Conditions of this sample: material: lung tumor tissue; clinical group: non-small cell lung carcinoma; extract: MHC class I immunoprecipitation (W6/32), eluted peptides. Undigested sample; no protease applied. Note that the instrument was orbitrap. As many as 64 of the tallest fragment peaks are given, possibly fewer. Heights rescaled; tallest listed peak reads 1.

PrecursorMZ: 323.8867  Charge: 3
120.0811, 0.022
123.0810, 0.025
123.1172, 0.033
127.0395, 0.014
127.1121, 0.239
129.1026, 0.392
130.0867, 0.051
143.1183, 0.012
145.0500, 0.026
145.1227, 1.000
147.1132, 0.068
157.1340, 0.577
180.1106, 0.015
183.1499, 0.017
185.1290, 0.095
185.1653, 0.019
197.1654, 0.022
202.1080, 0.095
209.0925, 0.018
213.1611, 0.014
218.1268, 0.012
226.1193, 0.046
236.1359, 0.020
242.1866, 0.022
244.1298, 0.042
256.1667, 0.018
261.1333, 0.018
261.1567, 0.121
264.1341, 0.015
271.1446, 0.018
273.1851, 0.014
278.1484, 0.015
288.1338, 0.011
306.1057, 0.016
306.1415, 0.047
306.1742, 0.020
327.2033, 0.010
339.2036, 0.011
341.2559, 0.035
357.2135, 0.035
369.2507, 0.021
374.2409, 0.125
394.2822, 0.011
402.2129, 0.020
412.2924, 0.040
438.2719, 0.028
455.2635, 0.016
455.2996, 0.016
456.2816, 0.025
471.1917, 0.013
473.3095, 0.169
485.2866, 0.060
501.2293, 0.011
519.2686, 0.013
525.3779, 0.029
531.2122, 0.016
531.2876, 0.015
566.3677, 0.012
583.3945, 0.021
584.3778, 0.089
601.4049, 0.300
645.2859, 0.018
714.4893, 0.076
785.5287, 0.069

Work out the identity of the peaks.
mz,ion
129.1026,y1-H2O
130.0867,y1-NH3
147.1132,y1
157.1340,a2
185.1290,b2
185.1653,VL-CO internal
213.1611,VL internal
242.1866,IK internal
244.1298,y2-NH3
256.1667,b3
261.1567,y2
327.2033,VLN internal
341.2559,a4
357.2135,y3-NH3
369.2507,b4
374.2409,y3
412.2924,AIKV internal
455.2996,y4-H2O
456.2816,y4-NH3
473.3095,y4
584.3778,y5-NH3
601.4049,y5
714.4893,y6
785.5287,y7

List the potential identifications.
  ALAIKVLNK (near certain)